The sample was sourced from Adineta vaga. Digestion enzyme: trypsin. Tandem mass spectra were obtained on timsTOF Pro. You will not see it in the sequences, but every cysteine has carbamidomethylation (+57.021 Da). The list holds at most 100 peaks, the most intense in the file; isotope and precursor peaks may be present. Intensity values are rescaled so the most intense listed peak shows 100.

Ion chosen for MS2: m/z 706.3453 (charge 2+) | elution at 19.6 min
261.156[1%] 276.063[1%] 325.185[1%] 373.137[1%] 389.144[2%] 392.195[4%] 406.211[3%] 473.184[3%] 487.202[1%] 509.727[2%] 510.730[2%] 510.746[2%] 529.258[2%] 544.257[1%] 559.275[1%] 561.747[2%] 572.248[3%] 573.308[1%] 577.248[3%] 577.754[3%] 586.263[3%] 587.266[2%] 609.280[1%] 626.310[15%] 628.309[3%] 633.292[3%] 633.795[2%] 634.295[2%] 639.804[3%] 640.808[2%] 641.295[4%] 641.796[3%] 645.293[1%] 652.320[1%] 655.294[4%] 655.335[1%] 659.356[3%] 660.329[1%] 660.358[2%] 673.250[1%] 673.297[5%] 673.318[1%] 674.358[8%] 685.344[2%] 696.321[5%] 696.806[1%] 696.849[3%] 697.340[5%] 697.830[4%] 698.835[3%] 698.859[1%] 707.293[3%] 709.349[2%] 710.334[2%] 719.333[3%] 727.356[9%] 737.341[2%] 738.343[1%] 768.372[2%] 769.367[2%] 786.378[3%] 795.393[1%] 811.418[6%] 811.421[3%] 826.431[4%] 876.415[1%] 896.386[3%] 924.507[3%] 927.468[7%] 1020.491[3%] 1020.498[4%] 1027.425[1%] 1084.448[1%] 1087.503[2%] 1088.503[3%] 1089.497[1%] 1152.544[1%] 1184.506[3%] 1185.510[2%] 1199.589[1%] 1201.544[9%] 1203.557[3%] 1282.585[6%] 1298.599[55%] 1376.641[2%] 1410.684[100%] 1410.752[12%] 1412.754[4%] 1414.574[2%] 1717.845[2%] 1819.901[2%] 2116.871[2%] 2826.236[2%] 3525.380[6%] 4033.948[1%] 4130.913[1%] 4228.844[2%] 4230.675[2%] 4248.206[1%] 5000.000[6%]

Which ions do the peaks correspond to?
261.156: y2 | 325.185: b3 | 392.195: y3 | 473.184: int(PNCT) | 510.746: b9(2+) | 529.258: y4 | 544.257: y9(2+) | 572.248: int(PNCTV) | 586.263: b5 | 587.266: b5+i | 609.280: y5-17 | 626.310: y5 | 633.292: b11(2+) | 633.795: b11(2+)+i | 634.295: b11(2+)+2i | 641.295: y11-17(2+) | 641.796: y11-17(2+)+i | 673.297: int(PNCTVT) | 685.344: b6 | 697.340: precursor-18(2+) | 697.830: precursor-17(2+) | 709.349: y6-18 | 710.334: y6-17 | 727.356: y6 | 768.372: b7-18 | 769.367: b7-17 | 786.378: b7 | 826.431: y7 | 927.468: y8 | 1020.491: b9 | 1087.503: y9 | 1088.503: y9+i | 1089.497: y9+2i | 1184.506: y10-17 | 1185.510: y10-17+i | 1201.544: y10 | 1298.599: y11

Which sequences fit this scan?
IPNCTVTPHMNK (confident, 99%)

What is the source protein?
NEDD8-activating enzyme E1 catalytic subunit (XAT740_LOCUS14051, A0A814I5P4, Adineta ricciae), residues 111 to 122; number of other genes with the same peptide: 1.